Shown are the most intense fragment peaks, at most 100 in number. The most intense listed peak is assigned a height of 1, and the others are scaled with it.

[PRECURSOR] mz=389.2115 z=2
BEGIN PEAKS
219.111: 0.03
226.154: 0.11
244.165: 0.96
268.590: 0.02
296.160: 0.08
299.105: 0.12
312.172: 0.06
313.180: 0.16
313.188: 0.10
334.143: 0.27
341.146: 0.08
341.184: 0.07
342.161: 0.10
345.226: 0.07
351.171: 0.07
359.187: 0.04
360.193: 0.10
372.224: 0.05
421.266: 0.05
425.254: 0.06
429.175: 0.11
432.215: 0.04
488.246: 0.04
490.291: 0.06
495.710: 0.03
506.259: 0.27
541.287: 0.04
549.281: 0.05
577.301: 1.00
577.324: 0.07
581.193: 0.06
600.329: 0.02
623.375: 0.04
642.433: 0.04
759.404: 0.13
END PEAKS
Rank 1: SLAFDPK, 98%
Mods: none
Explained intensity: 57%
Bonds covered: 4 of 6
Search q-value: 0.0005
From protein: Leu/Ile/Val-binding protein homolog 5 (BruAb2_1129, Q576D4)
Taxon: Brucella abortus
Ion assignments: y2 at 244.165, y3 at 359.187, y4 at 506.259, y5 at 577.301, y2-H2O at 226.154, y3-H2O at 341.184, y3-NH3 at 342.161, y4-H2O at 488.246, internal-AF at 219.111

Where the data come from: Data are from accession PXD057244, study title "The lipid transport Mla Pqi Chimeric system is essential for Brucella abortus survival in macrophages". Origin (species): Brucella abortus. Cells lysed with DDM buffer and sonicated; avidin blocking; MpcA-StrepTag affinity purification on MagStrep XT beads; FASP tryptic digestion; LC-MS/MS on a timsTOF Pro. Experimental condition: material: cell lysate; extract: Strep-tag affinity pull-down of MpcA (MagStrep XT beads). Enzyme used for proteolysis: trypsin. Measured on timsTOF Pro.